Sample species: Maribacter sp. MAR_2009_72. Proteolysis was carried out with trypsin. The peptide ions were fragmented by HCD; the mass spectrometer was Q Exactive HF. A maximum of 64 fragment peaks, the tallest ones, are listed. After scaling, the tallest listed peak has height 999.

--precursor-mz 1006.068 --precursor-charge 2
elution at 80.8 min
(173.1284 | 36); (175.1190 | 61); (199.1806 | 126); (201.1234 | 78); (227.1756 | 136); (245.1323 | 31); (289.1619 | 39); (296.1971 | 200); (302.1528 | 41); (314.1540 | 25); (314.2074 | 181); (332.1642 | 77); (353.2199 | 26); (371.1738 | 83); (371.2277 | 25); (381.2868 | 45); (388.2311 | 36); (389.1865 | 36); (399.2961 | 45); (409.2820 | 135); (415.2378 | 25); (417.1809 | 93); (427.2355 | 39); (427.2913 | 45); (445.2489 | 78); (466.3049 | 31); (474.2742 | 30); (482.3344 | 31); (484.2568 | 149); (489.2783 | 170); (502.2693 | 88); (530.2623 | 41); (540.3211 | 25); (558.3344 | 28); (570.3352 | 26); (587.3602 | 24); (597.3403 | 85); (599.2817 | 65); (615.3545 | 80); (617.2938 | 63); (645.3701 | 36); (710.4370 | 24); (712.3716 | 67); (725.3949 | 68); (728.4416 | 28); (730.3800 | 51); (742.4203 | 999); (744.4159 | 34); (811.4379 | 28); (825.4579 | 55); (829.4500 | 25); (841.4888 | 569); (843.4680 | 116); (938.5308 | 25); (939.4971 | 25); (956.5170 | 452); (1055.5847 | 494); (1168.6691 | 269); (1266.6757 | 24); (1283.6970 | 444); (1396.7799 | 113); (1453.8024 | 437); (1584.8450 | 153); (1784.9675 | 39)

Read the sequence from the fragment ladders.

For precursor m/z 1006.068 and charge 2+: neutral mass 2010.121 Da.

The y ladder begins at 19.018 (water plus a proton) and is read from the C-terminus:
y1 175.1190: +156.1012 = R
y2 289.1619: +114.0429 = N
y3 388.2311: +99.0692 = V
y4 489.2783: +101.0472 = T
y? 645.3701: +156.0918 = perhaps R, or G + V (order unknown)
y? 742.4203: +97.0502 = P
y? 841.4888: +99.0685 = V
y? 956.5170: +115.0282 = D
y? 1055.5847: +99.0677 = V
y? 1168.6691: +113.0844 = L/I
y? 1283.6970: +115.0279 = D
y? 1396.7799: +113.0829 = L/I
y? 1453.8024: +57.0225 = G
y? 1584.8450: +131.0426 = M
y? 1784.9675: +200.1225 = perhaps L/I + S, or T + V (order unknown)
Subtract the last y ion from the whole peptide (MH+): 226.16 = tentatively L/I + L/I

b series | from N-terminus | start H+ (1.007):
b2 227.1756: +226.1683 = tentatively L/I + L/I
b3 314.2074: +87.0318 = S
b4 427.2913: +113.0839 = L/I
b5 558.3344: +131.0431 = M
b6 615.3545: +57.0201 = G
b7 728.4416: +113.0871 = L/I
b8 843.4680: +115.0264 = D

Sequence with mass gaps: [226.1683]SLMGLDLVDVP[156.0918]TVNR. Mass does not tell L from I, so L stands for either.

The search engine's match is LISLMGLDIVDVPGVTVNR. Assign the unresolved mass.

226.1683: LI, 226.168 by calculation
156.0918: GV, 156.090 by calculation
The whole peptide comes to 2010.118 Da, against 2010.121 measured.

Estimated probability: 99%
Explained peaks:
* 175.1190 = y1
* 289.1619 = y2
* 388.2311 = y3
* 489.2783 = y4
* 645.3701 = y6
* 742.4203 = y7
* 841.4888 = y8
* 956.5170 = y9
* 1055.5847 = y10
* 1168.6691 = y11
* 1283.6970 = y12
* 1396.7799 = y13
* 1453.8024 = y14
* 1584.8450 = y15
* 1784.9675 = y17
* 227.1756 = b2
* 314.2074 = b3
* 427.2913 = b4
* 558.3344 = b5
* 615.3545 = b6
* 728.4416 = b7
* 843.4680 = b8
* 570.3352 = y5-H2O
* 725.3949 = y7-NH3
* 939.4971 = y9-NH3
* 1266.6757 = y12-NH3
* 296.1971 = b3-H2O
* 409.2820 = b4-H2O
* 540.3211 = b5-H2O
* 597.3403 = b6-H2O
* 825.4579 = b8-H2O
* 938.5308 = b9-H2O
* 199.1806 = a2
* 399.2961 = a4
* 587.3602 = a6
* 173.1284 = internal IS-CO
* 201.1234 = internal IS
* 245.1323 = internal LM
* 302.1528 = internal LMG
* 314.1540 = internal SLM-H2O
* 332.1642 = internal SLM
* 353.2199 = internal VPGV
* 389.1865 = internal SLMG
* 415.2378 = internal LMGL
* 417.1809 = internal MGLD
* 445.2489 = internal ISLM